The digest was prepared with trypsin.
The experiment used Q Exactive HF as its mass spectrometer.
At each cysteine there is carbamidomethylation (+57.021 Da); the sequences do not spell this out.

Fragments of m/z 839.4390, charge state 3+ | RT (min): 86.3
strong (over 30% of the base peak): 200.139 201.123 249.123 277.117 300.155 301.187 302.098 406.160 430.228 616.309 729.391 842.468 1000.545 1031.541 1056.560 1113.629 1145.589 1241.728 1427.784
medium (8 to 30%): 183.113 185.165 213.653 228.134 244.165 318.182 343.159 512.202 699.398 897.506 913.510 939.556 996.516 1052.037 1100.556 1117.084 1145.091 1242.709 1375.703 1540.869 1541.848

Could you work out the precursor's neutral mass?
That works out to 2515.295 Da: (m/z − 1.00728) × 3.

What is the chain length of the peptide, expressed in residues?
Its length is 23 residues.

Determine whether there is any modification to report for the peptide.
No modification to report.

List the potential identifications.
AVFEEVDDALGEKLSAIIWEGPK
Posterior probability: 0.99

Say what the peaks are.
183.113 int. LS-H2O; 201.123 int. LS; 244.165 y2+; 249.123 int. FE-CO; 277.117 int. FE; 300.155 int. DAL; 301.187 y3+; 302.098 int. DDA; 318.182 b3+; 406.160 int. FEE; 430.228 y4+; 616.309 y5+; 729.391 y6+; 842.468 y7+; 913.510 y8+; 1000.545 y9+; 1113.629 y10+; 1241.728 y11+; 1427.784 y13+; 1540.869 y14+

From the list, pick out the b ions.
b3.

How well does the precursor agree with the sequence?
The calculated value is m/z 839.4355, and the resulting error is +4.2 ppm.

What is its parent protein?
Malonyl CoA-acyl carrier protein transacylase (SAMN04488557_3990, A0A1I7NWB8, Hyphomicrobium facile), residues 30 to 52.